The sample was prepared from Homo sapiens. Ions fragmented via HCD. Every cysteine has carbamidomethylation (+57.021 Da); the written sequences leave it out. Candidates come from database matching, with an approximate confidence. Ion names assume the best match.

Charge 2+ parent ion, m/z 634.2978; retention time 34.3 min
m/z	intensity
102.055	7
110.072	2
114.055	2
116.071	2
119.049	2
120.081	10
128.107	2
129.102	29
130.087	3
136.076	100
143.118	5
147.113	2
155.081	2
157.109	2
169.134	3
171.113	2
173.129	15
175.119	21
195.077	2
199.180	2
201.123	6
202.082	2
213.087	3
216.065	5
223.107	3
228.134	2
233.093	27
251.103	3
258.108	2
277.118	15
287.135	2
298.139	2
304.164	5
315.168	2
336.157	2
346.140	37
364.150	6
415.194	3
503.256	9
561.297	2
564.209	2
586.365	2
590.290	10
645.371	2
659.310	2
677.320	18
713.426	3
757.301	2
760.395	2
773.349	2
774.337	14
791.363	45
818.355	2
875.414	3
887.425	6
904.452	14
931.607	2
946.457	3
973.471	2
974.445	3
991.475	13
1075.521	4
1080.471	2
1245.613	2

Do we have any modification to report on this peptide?
Yes. Present: acetylation on the N-terminus.

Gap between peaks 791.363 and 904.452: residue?
gap=113.089; residue=leucine or isoleucine (L/I); residue mass=113.084

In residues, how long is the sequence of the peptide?
It has 11 residues.

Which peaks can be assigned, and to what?
175.119 = y1 +R, 304.164 = y2 +E, 503.256 = y4 +AQ, 590.290 = y5 +S, 677.320 = y6 +S, 791.363 = y7 +N, 904.452 = y8 +L, 991.475 = y9 +S, 114.055 = b1 +[Acetyl]-A, 277.118 = b2 +Y, 364.150 = b3 +S, 157.109 = y1-H2O, 287.135 = y2-NH3, 415.194 = y3-NH3, 659.310 = y6-H2O, 773.349 = y7-H2O, 774.337 = y7-NH3, 887.425 = y8-NH3, 973.471 = y9-H2O, 974.445 = y9-NH3, 346.140 = b3-H2O, 336.157 = a3, 173.129 = int(SL-CO), 201.123 = int(SL), 202.082 = int(NS), 223.107 = int(YS-CO), 228.134 = int(LN), 233.093 = int(YS-H2O), 251.103 = int(YS), 258.108 = int(QE), 315.168 = int(SLN), 102.055 = imm(E), 136.076 = imm(Y)

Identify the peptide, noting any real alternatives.
#1 [Acetyl]-AYSLNSSAQER 99%

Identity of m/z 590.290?
The identity of the m/z 590.290 peak is y5: the last 5 residues (SAQER), charge 1+.

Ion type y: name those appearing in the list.
y1, y2, y4, y5, y6, y7, y8 and y9.